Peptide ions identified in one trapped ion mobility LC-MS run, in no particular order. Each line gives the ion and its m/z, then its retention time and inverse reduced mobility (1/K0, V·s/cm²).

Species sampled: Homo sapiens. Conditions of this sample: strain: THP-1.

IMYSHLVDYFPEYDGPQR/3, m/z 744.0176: 73.4 min, 1/K0 0.909
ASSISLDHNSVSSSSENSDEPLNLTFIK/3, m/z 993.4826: 72.5 min, 1/K0 0.992
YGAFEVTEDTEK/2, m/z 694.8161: 36.4 min, 1/K0 0.981
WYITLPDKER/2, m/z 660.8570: 55.0 min, 1/K0 0.982
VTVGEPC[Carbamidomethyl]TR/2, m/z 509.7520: 11.8 min, 1/K0 0.824
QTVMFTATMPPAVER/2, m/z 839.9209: 65.7 min, 1/K0 1.062
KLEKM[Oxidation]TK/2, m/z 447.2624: 9.9 min, 1/K0 0.804
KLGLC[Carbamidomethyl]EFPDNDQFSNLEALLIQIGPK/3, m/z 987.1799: 92.8 min, 1/K0 1.044
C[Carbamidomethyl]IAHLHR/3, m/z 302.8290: 4.6 min, 1/K0 0.660
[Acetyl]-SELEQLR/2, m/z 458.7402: 47.8 min, 1/K0 0.815
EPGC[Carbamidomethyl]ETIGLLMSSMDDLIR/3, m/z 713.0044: 94.2 min, 1/K0 0.975
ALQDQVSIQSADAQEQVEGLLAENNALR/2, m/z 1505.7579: 84.9 min, 1/K0 1.424
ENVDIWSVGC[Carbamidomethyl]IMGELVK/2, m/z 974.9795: 92.8 min, 1/K0 1.149
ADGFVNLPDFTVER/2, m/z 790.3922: 78.7 min, 1/K0 1.018
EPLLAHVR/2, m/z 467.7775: 18.9 min, 1/K0 0.834
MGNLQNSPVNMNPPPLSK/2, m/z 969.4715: 57.3 min, 1/K0 1.119
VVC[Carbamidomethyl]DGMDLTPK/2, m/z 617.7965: 35.8 min, 1/K0 0.904
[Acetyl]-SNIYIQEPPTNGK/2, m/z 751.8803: 50.1 min, 1/K0 1.007
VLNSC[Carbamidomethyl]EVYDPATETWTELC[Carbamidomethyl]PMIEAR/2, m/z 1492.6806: 86.1 min, 1/K0 1.416
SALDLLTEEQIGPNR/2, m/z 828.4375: 72.5 min, 1/K0 1.067
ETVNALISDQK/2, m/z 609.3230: 34.4 min, 1/K0 0.916
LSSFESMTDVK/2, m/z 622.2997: 45.2 min, 1/K0 0.935
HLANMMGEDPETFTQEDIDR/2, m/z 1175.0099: 60.9 min, 1/K0 1.237
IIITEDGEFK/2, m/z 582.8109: 46.4 min, 1/K0 0.882
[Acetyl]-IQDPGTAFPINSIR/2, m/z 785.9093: 65.8 min, 1/K0 1.020
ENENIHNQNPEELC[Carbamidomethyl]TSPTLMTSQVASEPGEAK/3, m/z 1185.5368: 56.4 min, 1/K0 1.080
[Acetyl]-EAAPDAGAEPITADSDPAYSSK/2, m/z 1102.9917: 47.1 min, 1/K0 1.190
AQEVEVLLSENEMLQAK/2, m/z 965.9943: 74.8 min, 1/K0 1.138
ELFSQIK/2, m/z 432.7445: 36.6 min, 1/K0 0.785
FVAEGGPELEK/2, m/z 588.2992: 29.6 min, 1/K0 0.891
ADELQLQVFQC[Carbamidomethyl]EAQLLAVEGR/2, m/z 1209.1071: 88.3 min, 1/K0 1.299
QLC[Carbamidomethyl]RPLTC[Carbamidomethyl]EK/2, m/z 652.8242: 10.2 min, 1/K0 0.946
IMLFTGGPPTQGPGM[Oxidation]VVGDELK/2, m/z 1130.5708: 78.3 min, 1/K0 1.266
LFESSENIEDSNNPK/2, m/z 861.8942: 33.3 min, 1/K0 1.081
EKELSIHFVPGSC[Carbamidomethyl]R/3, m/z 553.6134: 36.0 min, 1/K0 0.815
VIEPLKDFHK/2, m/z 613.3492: 28.8 min, 1/K0 0.930
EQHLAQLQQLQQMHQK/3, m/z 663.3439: 35.4 min, 1/K0 0.929
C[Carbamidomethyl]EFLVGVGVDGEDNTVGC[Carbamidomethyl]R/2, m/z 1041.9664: 66.8 min, 1/K0 1.162
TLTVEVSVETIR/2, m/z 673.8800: 61.2 min, 1/K0 0.951
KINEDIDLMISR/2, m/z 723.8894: 52.7 min, 1/K0 0.994
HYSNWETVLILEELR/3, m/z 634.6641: 83.8 min, 1/K0 0.921
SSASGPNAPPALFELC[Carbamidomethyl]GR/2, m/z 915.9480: 68.4 min, 1/K0 1.085
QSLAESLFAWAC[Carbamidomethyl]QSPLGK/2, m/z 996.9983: 91.4 min, 1/K0 1.160
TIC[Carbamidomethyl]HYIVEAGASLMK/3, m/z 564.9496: 69.3 min, 1/K0 0.843